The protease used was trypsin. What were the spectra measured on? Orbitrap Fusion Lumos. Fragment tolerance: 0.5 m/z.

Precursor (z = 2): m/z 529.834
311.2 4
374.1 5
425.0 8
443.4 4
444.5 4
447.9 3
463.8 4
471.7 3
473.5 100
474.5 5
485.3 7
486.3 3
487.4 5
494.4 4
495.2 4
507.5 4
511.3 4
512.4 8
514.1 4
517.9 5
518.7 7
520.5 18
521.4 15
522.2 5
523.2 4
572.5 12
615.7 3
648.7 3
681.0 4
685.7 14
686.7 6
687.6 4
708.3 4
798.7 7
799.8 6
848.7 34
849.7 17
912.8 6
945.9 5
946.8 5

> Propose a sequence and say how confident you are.
LPYLQAIIK, 99%

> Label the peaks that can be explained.
473.5 y8++ | 848.7 y7 | 849.7 y7 isotope | 685.7 y6 | 572.5 y5 | 425.0 y7++ | 912.8 b8 | 945.9 y8 | 487.4 b4 | 444.5 y4 | 615.7 b5

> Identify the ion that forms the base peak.
The signal at m/z 473.5 corresponds to y8++, namely the last 8 residues (PYLQAIIK), charge 2+.

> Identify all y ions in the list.
y4, y5, y6, y7 and y8.

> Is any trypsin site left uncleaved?
The peptide contains none.